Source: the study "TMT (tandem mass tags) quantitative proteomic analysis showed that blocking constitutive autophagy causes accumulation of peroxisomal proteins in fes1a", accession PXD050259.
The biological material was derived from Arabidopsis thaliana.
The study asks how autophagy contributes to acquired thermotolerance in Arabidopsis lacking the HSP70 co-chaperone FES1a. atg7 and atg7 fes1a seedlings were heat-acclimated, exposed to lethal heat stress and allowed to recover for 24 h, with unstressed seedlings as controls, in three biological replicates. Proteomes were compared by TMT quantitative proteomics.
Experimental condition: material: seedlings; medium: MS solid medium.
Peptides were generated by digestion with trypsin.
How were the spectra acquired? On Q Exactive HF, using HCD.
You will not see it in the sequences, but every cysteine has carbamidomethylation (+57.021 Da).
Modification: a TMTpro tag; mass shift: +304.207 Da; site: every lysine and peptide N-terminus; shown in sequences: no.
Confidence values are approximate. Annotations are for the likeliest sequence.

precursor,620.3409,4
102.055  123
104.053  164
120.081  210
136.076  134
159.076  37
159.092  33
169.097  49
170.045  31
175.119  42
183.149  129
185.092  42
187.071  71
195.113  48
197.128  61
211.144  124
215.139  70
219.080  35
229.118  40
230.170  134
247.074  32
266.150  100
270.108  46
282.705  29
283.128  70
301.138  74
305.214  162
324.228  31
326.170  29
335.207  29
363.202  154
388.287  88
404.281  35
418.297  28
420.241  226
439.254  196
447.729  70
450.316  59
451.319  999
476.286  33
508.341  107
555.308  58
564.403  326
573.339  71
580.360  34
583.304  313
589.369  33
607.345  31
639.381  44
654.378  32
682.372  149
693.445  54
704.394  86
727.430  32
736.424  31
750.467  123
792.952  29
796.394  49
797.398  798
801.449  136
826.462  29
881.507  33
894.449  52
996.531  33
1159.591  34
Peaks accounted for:
451.32 → y1
564.40 → y2
282.71 → y2++
693.45 → y3
750.47 → y4
881.51 → y5
996.53 → y6
555.31 → y7++
792.95 → y12++
420.24 → b1
583.30 → b2
682.37 → b3
797.40 → b4
894.45 → b5
1159.59 → b8
654.38 → a3
159.08 → int. GE-CO
169.10 → int. PA
183.15 → int. PL-CO
187.07 → int. GE
195.11 → int. PP
211.14 → int. PL
219.08 → int. DM-CO
229.12 → int. LD
247.07 → int. DM
266.15 → int. PPA
324.23 → int. PLL
363.20 → int. PPPA
439.25 → int. PLLD
476.29 → int. PPAPL
573.34 → int. PPPAPL
589.37 → int. PPAPLL
607.35 → int. PAPLLD
102.06 → E immonium
104.05 → M immonium
136.08 → Y immonium
305.21 → tag ion
First choice: DYVDPPPAPLLDMGELK, probability 99%
PTMs: only the fixed ones; Mass error: -1.1 ppm; Intensity explained: 75%; Cleavages seen: 13 of 16; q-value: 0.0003; Organism: Arabidopsis thaliana; Observed mass: 2477.334 Da